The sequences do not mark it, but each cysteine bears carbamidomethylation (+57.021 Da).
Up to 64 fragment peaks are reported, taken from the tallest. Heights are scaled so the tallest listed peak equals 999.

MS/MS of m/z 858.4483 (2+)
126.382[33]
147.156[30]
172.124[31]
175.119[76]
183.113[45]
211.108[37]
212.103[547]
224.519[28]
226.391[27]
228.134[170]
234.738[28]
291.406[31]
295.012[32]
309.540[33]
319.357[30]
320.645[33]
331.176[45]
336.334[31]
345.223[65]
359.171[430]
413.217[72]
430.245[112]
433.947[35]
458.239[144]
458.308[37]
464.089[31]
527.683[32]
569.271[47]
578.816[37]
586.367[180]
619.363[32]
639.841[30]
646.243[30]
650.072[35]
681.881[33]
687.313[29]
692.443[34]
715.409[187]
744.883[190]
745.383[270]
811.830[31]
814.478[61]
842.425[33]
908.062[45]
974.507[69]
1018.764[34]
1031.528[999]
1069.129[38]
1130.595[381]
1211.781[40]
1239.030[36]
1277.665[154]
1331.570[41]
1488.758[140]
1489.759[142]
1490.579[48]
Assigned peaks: 1031.528 (y10); 212.103 (internal-NP); 359.171 (internal-PNF); 1130.595 (y11); 745.383 (y14++ M+1); 744.883 (y14++); 715.409 (y7); 586.367 (y6); 228.134 (b2); 1277.665 (y12); 458.239 (internal-PNFV); 1489.759 (y14 M+1); 1488.758 (y14); 175.119 (y1); 974.507 (y9); 345.223 (y3); 814.478 (y8); 569.271 (b5-NH3); 211.108 (b2-NH3); 458.308 (y4)
Sequences that fit:
1) LNPNFVGCVEGALGIR (prob. 0.99)
Mods: only the fixed ones; Formula: C75H122N22O22S; Error: -0.2 ppm; Bonds covered: 11 of 15; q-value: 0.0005; Order not fixed by the main ion series: L1-N2, P3-N4, G11-A12, G14-I15

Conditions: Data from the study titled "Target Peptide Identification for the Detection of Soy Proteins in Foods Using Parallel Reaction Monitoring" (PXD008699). The specimen is from Glycine max. Recorded for this sample: material: seed (soy ingredient); extract: Tris-HCl urea DTT PVPP buffer, tryptic digest. Proteolysis: trypsin. Mass spectrometer Q Exactive, fragmentation HCD.